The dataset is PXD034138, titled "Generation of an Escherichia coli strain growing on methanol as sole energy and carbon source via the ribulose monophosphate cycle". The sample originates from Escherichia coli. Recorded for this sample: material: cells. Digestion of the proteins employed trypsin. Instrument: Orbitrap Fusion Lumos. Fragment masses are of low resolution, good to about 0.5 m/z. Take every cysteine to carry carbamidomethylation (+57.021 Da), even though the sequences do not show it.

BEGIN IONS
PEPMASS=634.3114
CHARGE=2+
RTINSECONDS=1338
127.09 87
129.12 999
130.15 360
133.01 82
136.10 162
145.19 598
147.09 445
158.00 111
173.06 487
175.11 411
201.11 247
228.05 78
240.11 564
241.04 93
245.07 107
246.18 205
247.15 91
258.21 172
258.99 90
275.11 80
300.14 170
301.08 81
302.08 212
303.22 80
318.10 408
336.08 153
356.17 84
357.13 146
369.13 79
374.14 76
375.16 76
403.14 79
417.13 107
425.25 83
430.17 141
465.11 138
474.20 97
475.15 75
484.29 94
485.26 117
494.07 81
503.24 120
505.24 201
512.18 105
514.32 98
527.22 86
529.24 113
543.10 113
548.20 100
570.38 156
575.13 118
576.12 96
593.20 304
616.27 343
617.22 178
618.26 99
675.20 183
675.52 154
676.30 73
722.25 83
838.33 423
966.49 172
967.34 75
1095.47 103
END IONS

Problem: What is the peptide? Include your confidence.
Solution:
1) TAEKYGDEQVK (very high, 99%)

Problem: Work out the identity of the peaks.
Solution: 129.12 (y1-H2O), 136.10 (imm. Y), 145.19 (a2), 147.09 (y1), 173.06 (b2), 228.05 (y2-H2O), 246.18 (y2), 302.08 (b3), 356.17 (y3-H2O), 374.14 (y3), 430.17 (b4), 485.26 (y4-H2O), 503.24 (y4), 548.20 (y9^2+), 593.20 (b5), 618.26 (y5), 675.20 (y6), 838.33 (y7), 966.49 (y8), 967.34 (y8 13C), 1095.47 (y9)

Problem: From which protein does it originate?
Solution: 2,3-bisphosphoglycerate-dependent phosphoglycerate mutase (gpmA, P62709), residues 103 to 113.